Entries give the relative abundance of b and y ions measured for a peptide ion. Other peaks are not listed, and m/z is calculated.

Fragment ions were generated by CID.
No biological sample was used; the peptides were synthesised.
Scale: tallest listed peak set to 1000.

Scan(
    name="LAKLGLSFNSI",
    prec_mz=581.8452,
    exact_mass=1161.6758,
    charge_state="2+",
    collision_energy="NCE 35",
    m_z=[185.128, 219.134, 242.168, 298.710, 313.223, 333.177, 342.226, 426.307, 472.782, 480.245, 483.329, 489.785, 516.298, 525.303, 567.277, 596.413, 680.361, 683.445, 737.383, 830.513, 850.467, 944.556, 978.562, 1031.588, 1049.599],
    abundance=[81, 101, 30, 40, 91, 91, 20, 212, 101, 202, 344, 131, 556, 242, 1000, 545, 151, 242, 182, 252, 434, 252, 475, 71, 91],
    ann=["b(2)", "y(2)", "b(5)++", "b(6)++", "b(3)", "y(3)", "b(7)++", "b(4)", "b(9)++", "y(4)", "b(5)", "y(9)++", "b(10)++", "y(10)++", "y(5)", "b(6)", "y(6)", "b(7)", "y(7)", "b(8)", "y(8)", "b(9)", "y(9)", "b(10)", "y(10)"]
)

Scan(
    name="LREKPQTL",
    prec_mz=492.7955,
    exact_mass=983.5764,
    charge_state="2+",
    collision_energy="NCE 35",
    m_z=[233.150, 270.192, 361.208, 376.724, 399.235, 427.248, 436.253, 458.261, 527.330, 586.356, 624.383, 715.398, 752.441],
    abundance=[170, 106, 43, 106, 149, 702, 1000, 362, 809, 43, 43, 64, 426],
    ann=["y(2)", "b(2)", "y(3)", "b(6)++", "b(3)", "b(7)++", "y(7)++", "y(4)", "b(4)", "y(5)", "b(5)", "y(6)", "b(6)"]
)

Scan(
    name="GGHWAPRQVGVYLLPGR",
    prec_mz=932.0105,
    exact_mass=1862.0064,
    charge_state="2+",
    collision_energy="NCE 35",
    m_z=[329.193, 437.761, 438.188, 442.277, 445.723, 487.295, 495.257, 509.226, 523.768, 555.361, 573.302, 606.278, 629.375, 654.833, 677.901, 711.375, 713.420, 718.425, 762.379, 767.917, 806.460, 816.444, 817.493, 844.955, 874.515, 890.438, 903.500, 973.583, 989.506, 1046.528, 1101.641, 1145.596, 1257.743, 1308.660, 1354.795, 1421.744, 1425.833, 1534.828, 1688.902],
    abundance=[333, 37, 210, 185, 49, 12, 25, 481, 74, 111, 235, 62, 62, 444, 259, 420, 222, 284, 148, 173, 259, 123, 161, 99, 556, 62, 370, 247, 136, 74, 395, 235, 12, 136, 111, 284, 25, 1000, 198],
    ann=["y(3)", "y(8)++", "b(4)", "y(4)", "b(8)++", "y(9)++", "b(9)++", "b(5)", "b(10)++", "y(5)", "b(11)++", "b(6)", "y(11)++", "b(12)++", "y(12)++", "b(13)++", "y(13)++", "y(6)", "b(7)", "b(14)++", "y(14)++", "b(15)++", "y(7)", "b(16)++", "y(8)", "b(8)", "y(16)++", "y(9)", "b(9)", "b(10)", "y(10)", "b(11)", "y(11)", "b(12)", "y(12)", "b(13)", "y(13)", "b(14)", "b(16)"]
)

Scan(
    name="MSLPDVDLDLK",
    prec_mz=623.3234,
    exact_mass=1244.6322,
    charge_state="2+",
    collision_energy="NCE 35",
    m_z=[219.080, 260.197, 332.164, 457.745, 488.308, 514.287, 603.335, 702.403, 758.339, 817.430, 914.483, 986.450, 1027.567, 1114.599],
    abundance=[30, 30, 80, 130, 20, 300, 40, 20, 10, 30, 1000, 30, 90, 60],
    ann=["b(2)", "y(2)", "b(3)", "y(8)++", "y(4)", "y(9)++", "y(5)", "y(6)", "b(7)", "y(7)", "y(8)", "b(9)", "y(9)", "y(10)"]
)

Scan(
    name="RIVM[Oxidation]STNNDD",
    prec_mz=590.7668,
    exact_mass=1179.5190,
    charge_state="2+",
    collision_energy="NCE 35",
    m_z=[249.072, 270.192, 363.115, 369.261, 409.713, 466.735, 477.158, 516.296, 524.248, 578.205, 603.328, 665.237, 704.376, 812.273, 818.419, 911.341, 932.462],
    abundance=[60, 110, 40, 360, 30, 140, 120, 410, 1000, 80, 90, 200, 220, 170, 140, 20, 160],
    ann=["y(2)", "b(2)", "y(3)", "b(3)", "b(7)++", "b(8)++", "y(4)", "b(4)", "b(9)++", "y(5)", "b(5)", "y(6)", "b(6)", "y(7)", "b(7)", "y(8)", "b(8)"]
)